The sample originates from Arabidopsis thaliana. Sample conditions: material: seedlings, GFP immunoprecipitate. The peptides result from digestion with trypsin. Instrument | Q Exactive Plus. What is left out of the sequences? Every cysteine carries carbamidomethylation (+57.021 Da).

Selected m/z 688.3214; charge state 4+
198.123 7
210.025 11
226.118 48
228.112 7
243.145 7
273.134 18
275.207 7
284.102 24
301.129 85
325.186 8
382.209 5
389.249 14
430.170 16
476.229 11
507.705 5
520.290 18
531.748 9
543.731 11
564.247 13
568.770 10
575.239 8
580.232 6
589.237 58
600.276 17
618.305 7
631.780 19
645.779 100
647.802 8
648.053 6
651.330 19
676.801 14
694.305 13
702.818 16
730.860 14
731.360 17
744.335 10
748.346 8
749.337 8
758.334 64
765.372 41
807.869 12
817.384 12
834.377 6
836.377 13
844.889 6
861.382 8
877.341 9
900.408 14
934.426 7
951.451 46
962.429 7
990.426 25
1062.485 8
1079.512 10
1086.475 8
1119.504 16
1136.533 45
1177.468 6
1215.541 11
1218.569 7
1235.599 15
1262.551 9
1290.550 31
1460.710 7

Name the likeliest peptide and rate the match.
1. YHESGREGTCLPQVGQWNMMNKK 99%

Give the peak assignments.
| m/z | ion |
|---|---|
| 275.207 | y2 |
| 389.249 | y3 |
| 520.290 | y4 |
| 651.330 | y5 |
| 765.372 | y6 |
| 951.451 | y7 |
| 476.229 | y7 2+ |
| 1079.512 | y8 |
| 1136.533 | y9 |
| 568.770 | y9 2+ |
| 1235.599 | y10 |
| 618.305 | y10 2+ |
| 1460.710 | y12 |
| 730.860 | y12 2+ |
| 817.384 | y21 3+ |
| 301.129 | b2 |
| 430.170 | b3 |
| 1177.468 | b10 |
| 589.237 | b10 2+ |
| 1290.550 | b11 |
| 645.779 | b11 2+ |
| 694.305 | b12 2+ |
| 758.334 | b13 2+ |
| 807.869 | b14 2+ |
| 836.377 | b15 2+ |
| 900.408 | b16 2+ |
| 744.335 | b19 3+ |
| 748.346 | y6-NH3 |
| 934.426 | y7-NH3 |
| 1062.485 | y8-NH3 |
| 531.748 | y8-NH3 2+ |
| 1119.504 | y9-NH3 |
| 1218.569 | y10-NH3 |
| 580.232 | b10-H2O 2+ |
| 273.134 | a2 |
| 1262.551 | a11 |
| 198.123 | int. PQ-CO |
| 226.118 | int. PQ |
| 243.145 | int. NK |
| 325.186 | int. PQV |
| 382.209 | int. PQVG |
| 731.360 | y12 2+ M+1 |

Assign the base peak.
Peak at m/z 645.779, assigned b11 2+: the first 11 residues (YHESGREGTCL), charge 2+.

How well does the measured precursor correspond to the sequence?
With a calculated m/z of 688.3204, the error comes to +1.5 ppm.

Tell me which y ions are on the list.
y2, y3, y4, y5, y6, y7, y8, y9, y10, y12 and y21.

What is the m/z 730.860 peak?
At m/z 730.860: y12 2+, corresponding to the last 12 residues (PQVGQWNMMNKK), charge 2+.